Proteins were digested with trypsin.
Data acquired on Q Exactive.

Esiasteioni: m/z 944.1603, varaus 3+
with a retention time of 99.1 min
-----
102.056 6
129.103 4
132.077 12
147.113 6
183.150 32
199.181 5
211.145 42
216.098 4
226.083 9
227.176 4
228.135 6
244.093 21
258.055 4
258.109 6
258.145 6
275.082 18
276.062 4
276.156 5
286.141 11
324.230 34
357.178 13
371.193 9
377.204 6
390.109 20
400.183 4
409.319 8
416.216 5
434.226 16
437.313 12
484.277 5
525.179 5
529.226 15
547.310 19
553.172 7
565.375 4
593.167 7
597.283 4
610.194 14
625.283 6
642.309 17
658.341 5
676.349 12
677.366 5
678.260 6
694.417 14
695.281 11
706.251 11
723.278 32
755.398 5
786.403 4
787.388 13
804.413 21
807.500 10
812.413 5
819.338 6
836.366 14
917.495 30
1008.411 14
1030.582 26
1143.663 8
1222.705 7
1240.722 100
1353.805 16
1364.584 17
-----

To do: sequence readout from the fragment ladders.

The 3+ precursor at m/z 944.1603 corresponds to a neutral mass of 2829.459 Da.

Reading the y ions from the C-terminus, with water plus a proton (19.018) as the start:
y1 147.113: +128.095 = K
y2 276.156: +129.043 = E
y3 377.204: +101.048 = T
y4 434.226: +57.022 = G
y5 547.310: +113.084 = L/I
y6 676.349: +129.039 = E
y7 804.413: +128.064 = Q
y8 917.495: +113.082 = L/I
y9 1030.582: +113.087 = L/I
y10 1143.663: +113.081 = L/I
y11 1240.722: +97.059 = P
y12 1353.805: +113.083 = L/I
From the final y ion to the whole peptide (MH+): 1476.66 = a gap, left open

Start at 1.007 (a proton) and follow the b series from the N-terminus:
b2 275.082: +274.075 = perhaps C(+57.02) + N (order unknown)
b3 390.109: +115.027 = D
b4 553.172: +163.063 = Y
b5 610.194: +57.022 = G
b6 723.278: +113.084 = L/I
b7 836.366: +113.088 = L/I
b9 1008.411: +172.045 = perhaps D + G (order unknown)
b(n) 1364.584: +356.173 = a gap, left open

b 1364.584 plus y 1353.805 differs from the neutral mass plus two protons by 113.08 = L/I

That gives [274.075 Da]DYGLL[172.045 Da][356.173 Da]LLPLLLQELGTEK; these steps do not settle the rest. I and L are not distinguished.

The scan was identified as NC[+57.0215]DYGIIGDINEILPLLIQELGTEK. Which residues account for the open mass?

Gap 274.075 -> NC[+57.0215] (274.074)
Gap 172.045 -> GD (172.048)
Gap 356.173 -> INE (356.170)
The whole peptide comes to 2829.447 Da, against 2829.459 measured.

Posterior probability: 0.99
Peaks accounted for:
| m/z | ion |
|---|---|
| 147.113 | y1 |
| 276.156 | y2 |
| 377.204 | y3 |
| 434.226 | y4 |
| 547.310 | y5 |
| 676.349 | y6 |
| 804.413 | y7 |
| 917.495 | y8 |
| 1030.582 | y9 |
| 1143.663 | y10 |
| 1240.722 | y11 |
| 1353.805 | y12 |
| 275.082 | b2 |
| 390.109 | b3 |
| 553.172 | b4 |
| 610.194 | b5 |
| 723.278 | b6 |
| 836.366 | b7 |
| 1008.411 | b9 |
| 1364.584 | b12 |
| 129.103 | y1-H2O |
| 258.145 | y2-H2O |
| 416.216 | y4-H2O |
| 658.341 | y6-H2O |
| 786.403 | y7-H2O |
| 787.388 | y7-NH3 |
| 1222.705 | y11-H2O |
| 258.055 | b2-NH3 |
| 593.167 | b5-NH3 |
| 706.251 | b6-NH3 |
| 819.338 | b7-NH3 |
| 525.179 | a4 |
| 695.281 | a6 |
| 183.150 | int LP-CO |
| 199.181 | int II-CO |
| 211.145 | int LP |
| 216.098 | int NE-CO |
| 226.083 | int NE-H2O |
| 227.176 | int II |
| 228.135 | int IN |
| 244.093 | int NE |
| 258.109 | int QE |
| 286.141 | int IGD |
| 324.230 | int ILP |
| 357.178 | int INE |
| 371.193 | int IQE |
| 400.183 | int GDIN |
| 437.313 | int ILPL |
| 484.277 | int LIQE |
| 565.375 | int PLLIQ |
| 694.417 | int PLLIQE |
| 102.056 | E immonium |